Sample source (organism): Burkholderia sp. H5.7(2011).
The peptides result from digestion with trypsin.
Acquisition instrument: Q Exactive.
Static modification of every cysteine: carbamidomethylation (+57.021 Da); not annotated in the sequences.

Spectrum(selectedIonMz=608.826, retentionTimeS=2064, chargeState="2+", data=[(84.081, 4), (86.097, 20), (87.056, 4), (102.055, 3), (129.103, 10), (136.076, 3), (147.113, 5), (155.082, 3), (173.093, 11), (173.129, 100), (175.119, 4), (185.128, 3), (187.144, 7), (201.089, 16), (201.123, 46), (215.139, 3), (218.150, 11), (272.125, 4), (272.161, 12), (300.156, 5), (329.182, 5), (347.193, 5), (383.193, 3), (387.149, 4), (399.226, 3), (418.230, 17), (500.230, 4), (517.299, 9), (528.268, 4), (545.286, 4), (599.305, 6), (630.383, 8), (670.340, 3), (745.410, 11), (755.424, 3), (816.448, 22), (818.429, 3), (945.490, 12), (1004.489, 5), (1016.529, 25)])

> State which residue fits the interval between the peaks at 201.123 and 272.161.
The residue matching the gap of 71.038 is alanine (A), residue mass 71.037.

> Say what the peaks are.
* 147.113 = y1 +K
* 218.150 = y2 +A
* 347.193 = y3 +E
* 418.230 = y4 +A
* 517.299 = y5 +V
* 630.383 = y6 +L
* 745.410 = y7 +D
* 816.448 = y8 +A
* 945.490 = y9 +E
* 1016.529 = y10 +A
* 201.123 = b2 +SL
* 272.161 = b3 +A
* 129.103 = y1-H2O
* 329.182 = y3-H2O
* 383.193 = b4-H2O
* 173.129 = a2
* 173.093 = int. AE-CO
* 185.128 = int. LA
* 201.089 = int. AE
* 272.125 = int. AEA
* 300.156 = int. ADL
* 387.149 = int. AEAD
* 399.226 = int. ADLV
* 84.081 = imm(K-NH3)
* 86.097 = imm(L/I)
* 102.055 = imm(E)

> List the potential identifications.
SLAEADLVAEAK, probability 0.99

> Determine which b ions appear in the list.
b2 and b3.

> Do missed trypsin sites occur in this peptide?
It has none.

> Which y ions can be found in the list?
y1, y2, y3, y4, y5, y6, y7, y8, y9 and y10.